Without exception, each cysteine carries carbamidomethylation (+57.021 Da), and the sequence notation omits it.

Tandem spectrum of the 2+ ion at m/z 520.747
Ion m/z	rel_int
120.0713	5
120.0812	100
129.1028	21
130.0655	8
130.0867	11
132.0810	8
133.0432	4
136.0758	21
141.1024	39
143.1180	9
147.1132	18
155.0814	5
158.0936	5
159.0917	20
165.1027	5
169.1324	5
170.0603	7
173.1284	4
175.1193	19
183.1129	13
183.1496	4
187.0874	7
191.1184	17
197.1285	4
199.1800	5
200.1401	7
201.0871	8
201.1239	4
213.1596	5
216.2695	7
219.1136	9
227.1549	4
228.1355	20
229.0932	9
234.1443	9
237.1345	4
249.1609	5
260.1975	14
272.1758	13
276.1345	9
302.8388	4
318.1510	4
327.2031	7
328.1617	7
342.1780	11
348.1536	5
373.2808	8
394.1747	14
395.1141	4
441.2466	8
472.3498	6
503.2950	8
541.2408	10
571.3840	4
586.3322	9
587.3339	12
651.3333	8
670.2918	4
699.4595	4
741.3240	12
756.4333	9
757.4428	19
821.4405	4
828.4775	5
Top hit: IWAEFCSK
Confidence: 0.99
PTMs: only the fixed ones
Monoisotopic mass: 1039.4797 Da
Explained intensity: 36%
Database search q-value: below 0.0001
Protein match: DNA topoisomerase (traE, B1VJ64)
Organism: Proteus mirabilis
Precursor neutral mass: 1039.479 Da
Order taken from the database: I1-W2
Fragment matches: 147.1132 (y1), 234.1443 (y2), 394.1747 (y3), 541.2408 (y4), 670.2918 (y5), 741.3240 (y6), 129.1028 (y1-H2O), 130.0867 (y1-NH3), 272.1758 (a2), 348.1536 (int AEF), 120.0812 (imm. F), 133.0432 (imm. C(cam)), 159.0917 (imm. W)
Further peaks fit a co-eluting peptide: INNVQVILK (2+, m/z 520.83): 228.1355 (b2), 260.1975 (y2), 342.1780 (b3), 373.2808 (y3), 441.2466 (b4), 472.3498 (y4)

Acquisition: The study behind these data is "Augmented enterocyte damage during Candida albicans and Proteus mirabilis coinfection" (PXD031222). Species listed for the study: Candida albicans and Proteus mirabilis HI4320. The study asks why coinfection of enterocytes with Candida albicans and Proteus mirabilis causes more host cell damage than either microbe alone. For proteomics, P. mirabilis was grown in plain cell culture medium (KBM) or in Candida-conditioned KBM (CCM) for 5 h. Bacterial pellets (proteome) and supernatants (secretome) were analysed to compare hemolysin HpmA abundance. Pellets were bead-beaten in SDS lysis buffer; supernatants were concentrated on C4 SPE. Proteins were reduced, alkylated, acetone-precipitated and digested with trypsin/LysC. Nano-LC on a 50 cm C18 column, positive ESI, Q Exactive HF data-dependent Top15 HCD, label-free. Cleaved with trypsin. What were the spectra measured on? Q Exactive HF.